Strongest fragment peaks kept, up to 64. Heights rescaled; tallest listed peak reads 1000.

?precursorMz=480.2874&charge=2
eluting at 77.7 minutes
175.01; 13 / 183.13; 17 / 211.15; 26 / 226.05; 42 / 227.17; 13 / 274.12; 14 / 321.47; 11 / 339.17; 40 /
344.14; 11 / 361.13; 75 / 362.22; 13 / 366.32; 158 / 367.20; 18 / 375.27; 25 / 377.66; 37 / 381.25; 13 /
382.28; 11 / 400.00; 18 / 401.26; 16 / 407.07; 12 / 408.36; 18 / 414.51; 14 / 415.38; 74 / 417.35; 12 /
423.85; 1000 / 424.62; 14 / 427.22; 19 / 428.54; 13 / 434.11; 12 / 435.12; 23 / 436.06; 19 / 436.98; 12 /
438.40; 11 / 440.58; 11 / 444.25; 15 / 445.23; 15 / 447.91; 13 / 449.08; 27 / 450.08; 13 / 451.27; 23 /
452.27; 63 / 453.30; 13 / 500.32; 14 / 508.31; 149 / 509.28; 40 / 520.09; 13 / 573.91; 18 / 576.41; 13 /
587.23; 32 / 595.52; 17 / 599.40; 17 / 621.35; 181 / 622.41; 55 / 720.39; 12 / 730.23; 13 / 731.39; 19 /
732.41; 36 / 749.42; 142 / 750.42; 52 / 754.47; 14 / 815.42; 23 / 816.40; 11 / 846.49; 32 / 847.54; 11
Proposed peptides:
  LPQLFSVR (0.70)
  IPQLFSVR (0.30)
These differ only by I and L, which have the same mass.
Measured neutral mass: 958.560 Da
Fragment matches for the leading candidate:
175.01; 13 ? / 183.13; 17 ? / 211.15; 26 b2 / 226.05; 42 ? / 227.17; 13 ? / 274.12; 14 ? / 321.47; 11 ? / 339.17; 40 b3 /
344.14; 11 ? / 361.13; 75 y3 / 362.22; 13 y3 isotope / 366.32; 158 y6-H2O 2+ / 367.20; 18 ? / 375.27; 25 y6 2+ / 377.66; 37 ? / 381.25; 13 ? /
382.28; 11 ? / 400.00; 18 ? / 401.26; 16 ? / 407.07; 12 ? / 408.36; 18 ? / 414.51; 14 ? / 415.38; 74 ? / 417.35; 12 ? /
423.85; 1000 y7 2+ / 424.62; 14 ? / 427.22; 19 ? / 428.54; 13 ? / 434.11; 12 ? / 435.12; 23 ? / 436.06; 19 ? / 436.98; 12 ? /
438.40; 11 ? / 440.58; 11 ? / 444.25; 15 ? / 445.23; 15 ? / 447.91; 13 ? / 449.08; 27 ? / 450.08; 13 ? / 451.27; 23 ? /
452.27; 63 b4 / 453.30; 13 b4 isotope / 500.32; 14 ? / 508.31; 149 y4 / 509.28; 40 y4 isotope / 520.09; 13 ? / 573.91; 18 ? / 576.41; 13 ? /
587.23; 32 ? / 595.52; 17 ? / 599.40; 17 ? / 621.35; 181 y5 / 622.41; 55 y5 isotope / 720.39; 12 ? / 730.23; 13 ? / 731.39; 19 ? /
732.41; 36 y6-NH3 / 749.42; 142 y6 / 750.42; 52 y6 isotope / 754.47; 14 ? / 815.42; 23 ? / 816.40; 11 ? / 846.49; 32 y7 / 847.54; 11 y7 isotope

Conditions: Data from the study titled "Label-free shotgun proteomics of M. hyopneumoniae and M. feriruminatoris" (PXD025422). The study covers Mesomycoplasma hyopneumoniae 232 and Mycoplasma feriruminatoris. Washed cell pellets lysed in urea or SDS (FASP) buffer, reduced, alkylated, digested with Lys-C then trypsin, C18 desalted; nanoLC C18 120 min gradient on LTQ-Orbitrap Velos Pro, positive DDA top-20 CID. Sample details: strain: 232; material: cells; medium: Hayflick medium without glucose with 0.5% sodium pyruvate; time: 48 h growth. Proteolytic enzyme: trypsin. The measurements used LTQ Orbitrap Velos as the mass spectrometer and CID for fragmentation. Fragment m/z values are accurate only to about 0.5.